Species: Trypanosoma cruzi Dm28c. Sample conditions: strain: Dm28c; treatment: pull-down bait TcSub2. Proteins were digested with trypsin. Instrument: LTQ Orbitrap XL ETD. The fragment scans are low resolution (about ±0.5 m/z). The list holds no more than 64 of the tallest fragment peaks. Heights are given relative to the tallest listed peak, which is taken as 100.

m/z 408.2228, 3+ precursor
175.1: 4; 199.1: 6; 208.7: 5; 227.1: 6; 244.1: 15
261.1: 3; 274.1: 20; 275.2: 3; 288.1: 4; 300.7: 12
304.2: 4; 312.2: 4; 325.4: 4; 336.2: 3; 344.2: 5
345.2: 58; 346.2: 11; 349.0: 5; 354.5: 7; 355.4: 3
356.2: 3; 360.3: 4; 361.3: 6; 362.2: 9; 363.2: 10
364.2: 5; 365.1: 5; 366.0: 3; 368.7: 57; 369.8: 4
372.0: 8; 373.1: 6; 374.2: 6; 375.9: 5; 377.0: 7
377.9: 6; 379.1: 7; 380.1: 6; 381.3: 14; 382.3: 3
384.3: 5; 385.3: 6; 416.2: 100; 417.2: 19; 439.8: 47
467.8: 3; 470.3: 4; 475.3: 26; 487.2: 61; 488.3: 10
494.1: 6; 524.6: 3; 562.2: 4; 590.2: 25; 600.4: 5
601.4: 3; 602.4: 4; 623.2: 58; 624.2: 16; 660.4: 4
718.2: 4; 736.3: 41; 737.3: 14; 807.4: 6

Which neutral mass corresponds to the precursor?
(m/z − 1.00728) × 3 = 1221.647 Da.

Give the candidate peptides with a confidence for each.
  HNLEELAAAVR 0.98

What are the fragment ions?
175.1 y1+; 244.1 y5++; 274.1 y2+; 300.7 y6++; 345.2 y3+; 368.7 b6++; 416.2 y4+; 417.2 y4+ isotope; 439.8 b8++; 475.3 b9++; 487.2 y5+; 488.3 y5+ isotope; 494.1 b4+; 600.4 y6+; 623.2 b5+; 624.2 b5+ isotope; 736.3 b6+; 737.3 b6+ isotope; 807.4 b7+